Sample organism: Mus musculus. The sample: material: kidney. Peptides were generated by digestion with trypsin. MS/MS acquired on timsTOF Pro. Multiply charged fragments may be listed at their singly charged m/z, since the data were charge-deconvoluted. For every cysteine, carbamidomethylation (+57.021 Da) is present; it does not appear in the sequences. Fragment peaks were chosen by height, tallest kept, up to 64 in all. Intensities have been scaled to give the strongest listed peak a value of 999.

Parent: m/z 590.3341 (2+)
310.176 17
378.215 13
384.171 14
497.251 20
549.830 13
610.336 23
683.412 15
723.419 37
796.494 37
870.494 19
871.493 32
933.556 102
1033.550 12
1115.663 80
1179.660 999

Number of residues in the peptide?
9 residues.

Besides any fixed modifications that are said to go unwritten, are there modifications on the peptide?
Yes, this peptide has oxidation on M1.

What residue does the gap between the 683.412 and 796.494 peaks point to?
Peak-to-peak difference 113.082; matches leucine or isoleucine (L/I), residue mass 113.084.

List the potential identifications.
M[Oxidation]VHILLFYK 99%

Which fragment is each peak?
310.176 y2+; 683.412 y5+; 796.494 y6+; 933.556 y7+; 384.171 b3+; 497.251 b4+; 610.336 b5+; 723.419 b6+; 870.494 b7+; 1033.550 b8+; 1179.660 precursor+

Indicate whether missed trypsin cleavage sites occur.
None were missed.

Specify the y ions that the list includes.
y2, y5, y6 and y7.

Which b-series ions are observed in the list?
b3, b4, b5, b6, b7 and b8.